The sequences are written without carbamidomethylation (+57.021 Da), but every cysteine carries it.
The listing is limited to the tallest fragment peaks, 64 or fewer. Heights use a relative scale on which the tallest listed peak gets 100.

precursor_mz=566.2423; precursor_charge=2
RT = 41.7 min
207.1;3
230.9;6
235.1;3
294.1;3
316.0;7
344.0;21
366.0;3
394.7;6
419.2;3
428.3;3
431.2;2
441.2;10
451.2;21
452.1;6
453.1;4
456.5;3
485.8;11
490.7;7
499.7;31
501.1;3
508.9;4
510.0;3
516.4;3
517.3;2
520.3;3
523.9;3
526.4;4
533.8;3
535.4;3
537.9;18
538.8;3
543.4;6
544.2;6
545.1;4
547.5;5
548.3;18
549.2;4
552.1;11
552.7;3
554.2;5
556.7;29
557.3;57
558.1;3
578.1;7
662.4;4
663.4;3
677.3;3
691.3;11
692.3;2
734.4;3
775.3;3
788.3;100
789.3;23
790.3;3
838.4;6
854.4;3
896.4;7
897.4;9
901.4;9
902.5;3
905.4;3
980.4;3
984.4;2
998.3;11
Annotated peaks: 294.1 -> y2; 578.1 -> y4; 788.3 -> y6; 901.4 -> y7; 451.2 -> y7^2; 230.9 -> b2; 344.0 -> b3; 554.2 -> b5; 838.4 -> b7; 998.3 -> b8; 980.4 -> b8-H2O; 441.2 -> b4 or y3; 499.7 -> b8^2 or y8-H2O^2; 691.3 -> b6 or y5; 557.3 -> precursor-H2O^2; 789.3 -> y6 M+1; 902.5 -> y7 M+1
Proposed peptide: DDLPIHFCD
Certainty: 0.99
Could also be: none
Modifications: only the fixed ones; Molecular formula: C49H70N12O17S; Theoretical neutral mass: 1130.4703 Da; Intensity explained: 57%; Backbone bonds with an ion: 5 of 8; Observed mass: 1130.470 Da; Cleavage: one end was not made by the enzyme; Stretches of unproven order: P4-I5, H6-F7

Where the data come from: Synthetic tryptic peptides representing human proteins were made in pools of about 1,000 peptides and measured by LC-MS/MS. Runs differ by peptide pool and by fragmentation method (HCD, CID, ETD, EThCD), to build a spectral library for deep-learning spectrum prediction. Sample details: run type: standard; material: synthetic tryptic peptide pool. Acquired on Orbitrap Fusion ETD with CID. Fragments were measured at unit resolution, so match them within 0.5 m/z. Material: synthetic peptides.